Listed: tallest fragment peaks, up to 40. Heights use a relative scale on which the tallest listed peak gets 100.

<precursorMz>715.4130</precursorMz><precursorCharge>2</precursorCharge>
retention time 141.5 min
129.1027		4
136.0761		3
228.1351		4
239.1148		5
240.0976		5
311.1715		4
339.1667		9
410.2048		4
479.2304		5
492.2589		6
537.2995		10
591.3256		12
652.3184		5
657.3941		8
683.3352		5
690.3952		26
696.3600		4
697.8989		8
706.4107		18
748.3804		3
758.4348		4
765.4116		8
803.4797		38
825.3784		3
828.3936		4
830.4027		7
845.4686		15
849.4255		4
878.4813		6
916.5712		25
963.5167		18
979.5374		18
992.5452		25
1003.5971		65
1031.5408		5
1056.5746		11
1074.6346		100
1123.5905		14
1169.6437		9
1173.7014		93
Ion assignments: 136.08 (Y immonium); 228.14 (internal QV); 239.11 (b2-H2O); 240.10 (b2-NH3); 339.17 (b3-NH3); 410.20 (b4-NH3); 492.26 (y4); 591.33 (y5); 690.40 (y6); 706.41 (prec-H2O 2+); 803.48 (y7); 916.57 (y8); 1003.60 (y9); 1074.63 (y10); 1173.70 (y11)
Match: QQVASLIVVYGPR
Match confidence: very high, 99%
Other candidates: -
Molecular formula: C65H108N18O18; Precursor error: +1.8 ppm; Explained intensity: 67%; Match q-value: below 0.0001; Precursor neutral mass: 1428.811 Da; Residues whose order the peaks leave open: Y10-R13

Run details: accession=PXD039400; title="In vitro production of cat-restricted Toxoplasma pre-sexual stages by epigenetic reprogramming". Species in the dataset: Homo sapiens and Toxoplasma gondii RH. The peptides come from proteins digested with trypsin. MS instrument: Q Exactive HF.